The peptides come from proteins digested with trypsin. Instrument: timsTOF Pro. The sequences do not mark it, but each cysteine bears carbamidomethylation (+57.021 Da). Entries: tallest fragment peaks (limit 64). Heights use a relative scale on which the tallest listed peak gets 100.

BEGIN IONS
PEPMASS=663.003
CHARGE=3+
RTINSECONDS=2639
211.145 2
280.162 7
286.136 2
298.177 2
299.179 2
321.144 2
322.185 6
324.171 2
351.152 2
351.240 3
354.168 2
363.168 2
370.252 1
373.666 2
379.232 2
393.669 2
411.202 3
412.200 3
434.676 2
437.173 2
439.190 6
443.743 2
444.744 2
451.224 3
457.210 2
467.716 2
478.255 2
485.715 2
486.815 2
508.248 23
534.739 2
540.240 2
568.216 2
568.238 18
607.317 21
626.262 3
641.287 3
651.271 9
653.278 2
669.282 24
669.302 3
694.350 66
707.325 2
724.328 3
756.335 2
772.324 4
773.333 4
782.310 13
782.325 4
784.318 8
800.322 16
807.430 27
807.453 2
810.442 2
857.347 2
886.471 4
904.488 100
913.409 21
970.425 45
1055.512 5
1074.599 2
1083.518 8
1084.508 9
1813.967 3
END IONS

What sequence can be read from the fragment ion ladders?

The precursor at m/z 663.003 with charge 3+ has a neutral mass of 1985.987 Da.

y-ion series, C-terminus onward, starting at 19.018 (water plus a proton):
y2 322.185: +303.167 = a gap consistent with F + R
y3 451.224: +129.039 = E
y4 508.248: +57.024 = G
y5 607.317: +99.069 = V
y6 694.350: +87.033 = S
y7 807.430: +113.080 = L/I
y8 904.488: +97.058 = P
y10 1074.599: +170.111 = a gap consistent with A + V, or G + L/I
From the final y ion to the full peptide (MH+): 912.40 = a stretch of undetermined residues

b series, N-terminal end first, starting from the mass of a proton (1.007):
b? 439.190: +438.183 = a stretch of undetermined residues
b? 568.238: +129.048 = E
b? 669.282: +101.044 = T
b? 800.322: +131.040 = M
b? 913.409: +113.087 = L/I
b? 970.425: +57.016 = G
b? 1083.518: +113.093 = L/I

The steps fix <gap 438.183>ETMLGLPLSVGE<gap 303.167>, where a mass stands for residues that they leave open. Mass does not tell L from I, so L stands for either.

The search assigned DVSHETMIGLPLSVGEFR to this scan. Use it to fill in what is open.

438.183 Da is DVSH, whose residues add up to 438.186.
303.167 Da is FR, whose residues add up to 303.170.
Total: 1985.988 Da calculated, 1985.987 Da from the precursor.

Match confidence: 99%
Annotation: 322.185 y2, 451.224 y3, 508.248 y4, 607.317 y5, 694.350 y6, 807.430 y7, 904.488 y8, 1074.599 y10, 439.190 b4, 568.238 b5, 669.282 b6, 800.322 b7, 913.409 b8, 457.210 b8++, 970.425 b9, 485.715 b9++, 1083.518 b10, 886.471 y8-H2O, 443.743 y8-H2O++, 651.271 b6-H2O, 782.310 b7-H2O, 540.240 a5, 641.287 a6, 772.324 a7, 1055.512 a10, 211.145 internal-LP, 280.162 internal-PLS-H2O, 298.177 internal-PLS